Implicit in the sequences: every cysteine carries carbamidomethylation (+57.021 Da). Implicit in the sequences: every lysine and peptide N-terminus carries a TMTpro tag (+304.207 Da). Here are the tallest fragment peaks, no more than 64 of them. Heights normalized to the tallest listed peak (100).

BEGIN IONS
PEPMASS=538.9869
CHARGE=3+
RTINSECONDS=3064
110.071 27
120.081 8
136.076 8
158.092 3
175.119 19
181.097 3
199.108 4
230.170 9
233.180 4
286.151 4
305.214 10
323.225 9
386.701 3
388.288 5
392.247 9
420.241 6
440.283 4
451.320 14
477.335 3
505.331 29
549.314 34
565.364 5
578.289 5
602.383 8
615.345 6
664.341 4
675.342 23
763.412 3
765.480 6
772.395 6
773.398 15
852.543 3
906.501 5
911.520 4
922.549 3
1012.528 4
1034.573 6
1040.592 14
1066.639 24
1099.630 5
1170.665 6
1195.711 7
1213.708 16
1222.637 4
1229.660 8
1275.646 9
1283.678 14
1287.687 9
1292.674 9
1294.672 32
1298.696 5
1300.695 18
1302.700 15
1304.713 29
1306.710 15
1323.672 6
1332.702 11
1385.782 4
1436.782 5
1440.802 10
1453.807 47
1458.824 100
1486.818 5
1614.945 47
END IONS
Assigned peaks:
120.081,imm. F
158.092,y1-NH3
175.119,y1
286.151,y2-NH3
305.214,whole tag
392.247,a1
420.241,b1
549.314,y4
664.341,y5
763.412,y6
852.543,b2
1066.639,b4
1195.711,y7
1213.708,b5
1614.945,precursor
Interpretation: DKVDFVQR
Estimated confidence: 99%
Calculated mass: 1613.9386 Da; Mass error: +0.1 ppm; Intensity explained: 25%; Precursor neutral mass: 1613.939 Da

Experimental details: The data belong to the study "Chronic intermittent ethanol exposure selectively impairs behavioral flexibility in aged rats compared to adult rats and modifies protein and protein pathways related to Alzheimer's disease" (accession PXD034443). Taxonomy: Rattus norvegicus. The sample: material: hippocampus; time: young adult (8 weeks old at start); tmt mix: ethanol gavage and water gavage rats; fraction: 4. Proteins were subjected to digestion with trypsin. The instrument used was Q Exactive HF.